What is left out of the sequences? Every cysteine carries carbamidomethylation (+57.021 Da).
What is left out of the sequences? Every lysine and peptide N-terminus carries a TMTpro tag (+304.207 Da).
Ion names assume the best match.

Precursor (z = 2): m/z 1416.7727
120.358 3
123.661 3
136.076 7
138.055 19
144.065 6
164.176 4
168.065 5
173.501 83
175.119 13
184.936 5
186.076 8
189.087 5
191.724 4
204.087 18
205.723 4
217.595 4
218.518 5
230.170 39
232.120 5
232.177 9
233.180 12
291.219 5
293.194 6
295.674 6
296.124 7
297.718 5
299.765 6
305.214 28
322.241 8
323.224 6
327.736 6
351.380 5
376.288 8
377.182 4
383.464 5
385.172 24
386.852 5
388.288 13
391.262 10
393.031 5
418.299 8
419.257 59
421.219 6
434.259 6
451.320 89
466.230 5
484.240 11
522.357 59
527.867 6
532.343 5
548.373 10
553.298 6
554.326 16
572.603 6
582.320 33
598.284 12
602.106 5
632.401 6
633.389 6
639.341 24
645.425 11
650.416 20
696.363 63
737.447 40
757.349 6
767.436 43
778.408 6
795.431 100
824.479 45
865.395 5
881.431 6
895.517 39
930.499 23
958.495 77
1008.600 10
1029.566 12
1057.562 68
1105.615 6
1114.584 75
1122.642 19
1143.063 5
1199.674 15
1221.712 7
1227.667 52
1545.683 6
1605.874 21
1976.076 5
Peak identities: [(451.320, "y1 +K"), (522.357, "y2 +A"), (650.416, "y3 +Q"), (737.447, "y4 +S"), (824.479, "y5 +S"), (895.517, "y6 +A"), (1008.600, "y7 +I"), (1122.642, "y8 +N"), (1221.712, "y9 +V"), (1605.874, "y13"), (419.257, "b1 +N"), (582.320, "b2 +Y"), (639.341, "b3 +G"), (696.363, "b4 +G"), (795.431, "b5 +V"), (958.495, "b6 +Y"), (1057.562, "b7 +V"), (1114.584, "b8 +G"), (1227.667, "b9 +L"), (632.401, "y3-18"), (633.389, "y3-17"), (1105.615, "y8-17"), (778.408, "b5-17"), (391.262, "a1"), (554.326, "a2"), (767.436, "a5"), (930.499, "a6"), (1029.566, "a7"), (1199.674, "a9"), (377.182, "YGGV internal"), (385.172, "PSEA internal"), (484.240, "PSEAV internal"), (598.284, "PSEAVN internal"), (136.076, "imm. Y"), (305.214, "cleaved tag")]
Best match: NYGGVYVGLPSEAVNIASSQAK (confidence 0.99)
Mods: only the fixed ones
Theoretical neutral mass: 2831.5315 Da
Precursor mass error: -0.2 ppm
Bonds covered: 18 of 21
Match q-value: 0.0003

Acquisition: Sample organism: Rattus norvegicus. Proteins were subjected to digestion with trypsin. Fragmentation was carried out by HCD, with Orbitrap Fusion as the instrument.